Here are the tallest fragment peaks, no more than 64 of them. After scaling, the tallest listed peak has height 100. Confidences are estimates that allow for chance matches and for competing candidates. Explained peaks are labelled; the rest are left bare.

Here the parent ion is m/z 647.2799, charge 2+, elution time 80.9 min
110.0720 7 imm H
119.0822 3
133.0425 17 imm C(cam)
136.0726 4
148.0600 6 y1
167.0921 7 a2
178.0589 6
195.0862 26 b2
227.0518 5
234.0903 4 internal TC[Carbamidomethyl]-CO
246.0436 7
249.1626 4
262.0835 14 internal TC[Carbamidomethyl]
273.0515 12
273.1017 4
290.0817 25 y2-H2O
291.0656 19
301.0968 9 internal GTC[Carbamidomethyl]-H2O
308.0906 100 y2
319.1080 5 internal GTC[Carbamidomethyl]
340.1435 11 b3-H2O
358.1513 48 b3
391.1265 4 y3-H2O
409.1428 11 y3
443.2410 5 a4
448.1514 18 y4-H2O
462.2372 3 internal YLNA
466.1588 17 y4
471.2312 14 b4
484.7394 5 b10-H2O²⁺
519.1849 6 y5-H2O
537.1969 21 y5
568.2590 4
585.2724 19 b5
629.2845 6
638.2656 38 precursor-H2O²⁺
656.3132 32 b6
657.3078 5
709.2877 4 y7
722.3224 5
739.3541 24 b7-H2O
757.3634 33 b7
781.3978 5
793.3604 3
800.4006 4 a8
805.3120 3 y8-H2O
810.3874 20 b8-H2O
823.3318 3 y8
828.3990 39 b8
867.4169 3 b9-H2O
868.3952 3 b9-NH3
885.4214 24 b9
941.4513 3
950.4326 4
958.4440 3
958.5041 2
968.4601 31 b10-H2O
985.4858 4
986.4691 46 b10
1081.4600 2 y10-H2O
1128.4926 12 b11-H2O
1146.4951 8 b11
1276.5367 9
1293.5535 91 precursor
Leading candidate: GHYLNATAGTC[Carbamidomethyl]E
Confidence in the match: 0.99
Other candidates: none
PTMs: carbamidomethylation on C11 | Precursor error: -0.2 ppm | Precursor neutral mass: 1292.545 Da

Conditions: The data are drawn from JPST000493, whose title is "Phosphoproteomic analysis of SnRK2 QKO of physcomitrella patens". Sample details: organism: Physcomitrella patens. The protein sample was treated with trypsin for digestion. Acquisition instrument: TripleTOF 5600.